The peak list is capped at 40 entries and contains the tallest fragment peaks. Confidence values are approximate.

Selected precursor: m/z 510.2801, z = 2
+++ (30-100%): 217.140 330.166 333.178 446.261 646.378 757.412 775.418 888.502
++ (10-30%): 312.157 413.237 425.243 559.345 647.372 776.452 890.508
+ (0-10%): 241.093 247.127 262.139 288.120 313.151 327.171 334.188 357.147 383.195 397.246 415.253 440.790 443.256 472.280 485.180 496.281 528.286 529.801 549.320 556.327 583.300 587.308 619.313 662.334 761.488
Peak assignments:
a2	217.140
y2	262.139
internal LES-H2O	312.157
internal LES	330.166
y3	333.178
internal LIAD	413.237
y4	446.261
y5	559.345
y6	646.378
y7-H2O	757.412
y7	775.418
y8	888.502
Top candidate: MLESLIADK
Chance of being right: 99%
Molecular formula: C44H78N10O15S | Calculated monoisotopic mass: 1018.5369 Da | Matched intensity: 71% | Bond coverage: 7 of 8 | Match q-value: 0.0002 | Neutral mass: 1018.546 Da | Termini: one end was not made by the enzyme | Residues the ladder does not order: D8-K9

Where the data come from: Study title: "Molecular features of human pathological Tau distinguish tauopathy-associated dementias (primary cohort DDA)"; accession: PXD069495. Material from Homo sapiens was analysed. The sample: material: cerebral cortex; clinical group: chronic traumatic encephalopathy; extract: sarkosyl-insoluble fraction. Proteolysis was carried out with trypsin. Tandem mass spectra were obtained on timsTOF Pro.